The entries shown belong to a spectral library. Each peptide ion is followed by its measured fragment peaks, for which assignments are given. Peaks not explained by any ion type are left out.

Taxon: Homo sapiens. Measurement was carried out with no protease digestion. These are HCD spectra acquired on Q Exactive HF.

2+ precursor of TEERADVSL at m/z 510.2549
(72.082,32) [Imm-V]
(74.061,10) [a1+]
(84.045,8) [Imm-E-H2O]
(86.097,94) [Imm-L/I]
(102.055,8) [Imm-E]
(132.102,78) [y1+]
(159.077,4) [AD-CO internal]
(187.072,4) [AD internal]
(187.108,6) [VS internal]
(201.124,17) [y2-H2O+]
(203.103,24) [a2+]
(213.087,4) [b2-H2O+]
(219.134,75) [y2+]
(231.098,17) [b2+]
(351.657,15) [b6++]
(472.214,9) [ERAD internal]
(516.243,4) [b4+]
(660.362,5) [y6+]
(684.295,4) [b6-H2O+]
(702.306,100) [b6+]
(771.396,7) [y7-H2O+]
(773.379,5) [a7+]
(789.411,19) [y7+]
(801.374,47) [b7+]
(860.414,6) [a8+]
(870.395,17) [b8-H2O+]
(888.407,26) [b8+]
Posterior probability: 0.99